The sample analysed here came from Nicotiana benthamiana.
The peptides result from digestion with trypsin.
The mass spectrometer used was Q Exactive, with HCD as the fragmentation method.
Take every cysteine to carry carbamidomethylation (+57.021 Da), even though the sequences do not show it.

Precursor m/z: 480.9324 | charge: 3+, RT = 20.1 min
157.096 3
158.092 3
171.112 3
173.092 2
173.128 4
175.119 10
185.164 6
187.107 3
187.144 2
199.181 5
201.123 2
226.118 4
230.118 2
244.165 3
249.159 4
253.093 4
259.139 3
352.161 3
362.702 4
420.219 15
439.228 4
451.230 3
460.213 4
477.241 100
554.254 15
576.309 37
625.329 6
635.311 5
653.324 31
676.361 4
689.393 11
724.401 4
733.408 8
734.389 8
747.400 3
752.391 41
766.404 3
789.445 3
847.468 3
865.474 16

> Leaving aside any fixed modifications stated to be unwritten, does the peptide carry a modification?
No modifications to list.

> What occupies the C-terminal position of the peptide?
That is arginine (R).

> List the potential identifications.
STIHDVVLVGGSTR
How sure: 0.99
Next best: none found

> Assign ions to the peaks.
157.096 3 int(VG)
158.092 3 y(1)-NH3
171.112 3 ?
173.092 2 ?
173.128 4 ?
175.119 10 y(1)
185.164 6 ?
187.107 3 ?
187.144 2 ?
199.181 5 ?
201.123 2 ?
226.118 4 ?
230.118 2 y(5)-H2O^2
244.165 3 ?
249.159 4 ?
253.093 4 int(HD)
259.139 3 y(2)-NH3
352.161 3 int(HDV)
362.702 4 ?
420.219 15 y(4)
439.228 4 b(4)
451.230 3 int(HDVV)
460.213 4 y(5)-NH3
477.241 100 y(5)
554.254 15 b(5)
576.309 37 y(6)
625.329 6 a(6)
635.311 5 b(6)-H2O
653.324 31 b(6)
676.361 4 ?
689.393 11 y(7)
724.401 4 a(7)
733.408 8 ?
734.389 8 b(7)-H2O
747.400 3 ?
752.391 41 b(7)
766.404 3 ?
789.445 3 ?
847.468 3 b(8)-H2O
865.474 16 b(8)

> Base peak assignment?
The peak at m/z 477.241 comes from y(5), that is, the last 5 residues (GGSTR), charge 1+.

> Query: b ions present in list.
b4, b5, b6, b7 and b8.

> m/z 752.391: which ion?
m/z 752.391: b(7), the first 7 residues (STIHDVV), charge 1+.

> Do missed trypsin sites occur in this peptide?
No missed sites.